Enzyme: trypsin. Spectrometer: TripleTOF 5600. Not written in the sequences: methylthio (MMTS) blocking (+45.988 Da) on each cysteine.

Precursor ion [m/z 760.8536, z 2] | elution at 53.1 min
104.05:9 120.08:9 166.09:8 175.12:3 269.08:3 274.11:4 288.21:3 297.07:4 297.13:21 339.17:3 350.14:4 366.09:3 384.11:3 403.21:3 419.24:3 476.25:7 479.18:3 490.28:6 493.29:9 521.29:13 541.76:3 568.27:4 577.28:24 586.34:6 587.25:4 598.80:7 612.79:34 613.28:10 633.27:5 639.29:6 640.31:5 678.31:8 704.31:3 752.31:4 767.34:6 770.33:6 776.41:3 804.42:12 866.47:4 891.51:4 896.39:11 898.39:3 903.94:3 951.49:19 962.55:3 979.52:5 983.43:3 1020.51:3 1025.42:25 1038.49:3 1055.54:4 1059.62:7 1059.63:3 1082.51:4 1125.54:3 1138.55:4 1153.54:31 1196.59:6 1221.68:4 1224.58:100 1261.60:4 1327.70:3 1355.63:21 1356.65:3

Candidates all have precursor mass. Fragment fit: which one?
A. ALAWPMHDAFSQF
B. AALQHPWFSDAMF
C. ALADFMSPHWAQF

B; AALQHPWFSDAMF.

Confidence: confident, 99%
Interpreted peaks:
166.09: y1
297.13: y2
633.27: y10^2
521.29: b5
804.42: b7
951.49: b8
476.25: b8^2
1038.49: b9
1153.54: b10
577.28: b10^2
1224.58: b11
612.79: b11^2
1355.63: b12
678.31: b12^2
1020.51: b9-H2O
568.27: b10-H2O^2
493.29: a5
1125.54: a10
1196.59: a11
274.11: internal SDA
350.14: internal FSD
704.31: internal PWFSDA
104.05: imm(M)
120.08: imm(F)
613.28: b11^2 isotope
1356.65: b12 isotope